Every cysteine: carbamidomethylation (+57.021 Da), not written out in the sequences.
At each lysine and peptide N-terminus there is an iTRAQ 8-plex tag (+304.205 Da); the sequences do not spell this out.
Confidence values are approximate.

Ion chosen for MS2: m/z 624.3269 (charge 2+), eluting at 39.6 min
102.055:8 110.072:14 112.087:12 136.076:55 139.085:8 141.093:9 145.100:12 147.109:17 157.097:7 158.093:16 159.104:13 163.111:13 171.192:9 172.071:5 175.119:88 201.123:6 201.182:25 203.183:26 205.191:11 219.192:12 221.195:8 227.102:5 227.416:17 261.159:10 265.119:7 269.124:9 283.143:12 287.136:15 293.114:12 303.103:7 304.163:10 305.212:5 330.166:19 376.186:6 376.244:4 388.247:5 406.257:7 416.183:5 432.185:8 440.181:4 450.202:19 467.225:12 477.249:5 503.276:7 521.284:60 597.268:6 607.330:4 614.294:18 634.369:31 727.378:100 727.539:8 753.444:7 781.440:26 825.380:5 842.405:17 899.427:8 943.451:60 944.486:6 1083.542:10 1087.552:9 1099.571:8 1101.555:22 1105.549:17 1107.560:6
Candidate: TDLFYER (confidence 99%)
Modified residues: only the fixed ones
Mass error: -8.7 ppm
Matched intensity: 56%
Backbone bonds with an ion: 6 of 6
Protein's organism: Capra hircus
Peak assignments:
102.055	immonium E
112.087	immonium R-NH3
136.076	immonium Y
158.093	y1-NH3
175.119	y1
261.159	internal LF
265.119	internal YE-CO
287.136	y2-NH3
293.114	internal YE
304.163	y2
305.212	cleaved tag
376.186	internal DLF
406.257	b1
440.181	internal FYE
450.202	y3-NH3
467.225	y3
503.276	b2-H2O
521.284	b2
597.268	y4-NH3
614.294	y4
634.369	b3
727.378	y5
753.444	a4
781.440	b4
825.380	y6-NH3
842.405	y6

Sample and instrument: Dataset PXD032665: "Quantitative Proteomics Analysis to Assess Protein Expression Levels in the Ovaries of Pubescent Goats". Species sampled: Capra hircus. Experimental condition: strain: Anhui white goat; material: ovary; itraq mix: prepubertal and pubertal ovaries. Proteins were proteolysed with trypsin. Which instrument? Q Exactive HF.